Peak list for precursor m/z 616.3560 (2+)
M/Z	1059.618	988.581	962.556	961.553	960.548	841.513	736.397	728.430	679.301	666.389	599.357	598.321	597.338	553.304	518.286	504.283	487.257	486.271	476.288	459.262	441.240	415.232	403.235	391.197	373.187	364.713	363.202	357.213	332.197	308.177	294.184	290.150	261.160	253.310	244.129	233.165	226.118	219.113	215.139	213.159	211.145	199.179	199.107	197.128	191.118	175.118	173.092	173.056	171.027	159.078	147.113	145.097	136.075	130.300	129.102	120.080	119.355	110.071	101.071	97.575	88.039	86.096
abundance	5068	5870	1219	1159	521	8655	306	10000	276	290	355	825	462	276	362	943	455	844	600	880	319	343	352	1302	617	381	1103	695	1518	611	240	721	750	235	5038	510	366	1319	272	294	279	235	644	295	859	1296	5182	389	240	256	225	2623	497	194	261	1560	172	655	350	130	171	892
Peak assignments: 175.118 y1 +R, 308.177 y5^2, 728.430 y6 +L, 841.513 y7 +L, 988.581 y8 +F, 1059.618 y9 +A, 173.092 b2 +TA, 244.129 b3 +A, 391.197 b4 +F, 504.283 b5 +L, 597.338 y5-H2O, 598.321 y5-NH3, 226.118 b3-H2O, 373.187 b4-H2O, 486.271 b5-H2O, 599.357 b6-H2O, 145.097 a2, 363.202 a4, 476.288 a5, 191.118 AF-CO internal, 197.128 TL-H2O internal, 199.107 PT internal, 211.145 LP internal, 215.139 TL internal, 219.113 AF internal, 233.165 FL-CO internal, 261.160 FL internal, 290.150 AAF internal, 332.197 AFL internal, 403.235 AAFL internal, 86.096 immonium L/I, 120.080 immonium F
Best candidate: TAAFLLPTLER (near certain)
Bond coverage: 6 of 10
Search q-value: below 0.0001
Source protein: DEAD/DEAH box RNA helicase family protein (TGME49_219200, S8EN05)
Position in protein: 275-285
Taxon: Toxoplasma gondii
Observed mass: 1230.697 Da

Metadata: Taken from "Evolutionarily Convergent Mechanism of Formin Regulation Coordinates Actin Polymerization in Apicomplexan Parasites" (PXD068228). Sample species: Toxoplasma gondii ME49. Sample conditions: strain: ME49; extract: in-gel tryptic digest. Cleavage enzyme: trypsin. The mass spectrometer used for acquisition was Orbitrap Eclipse.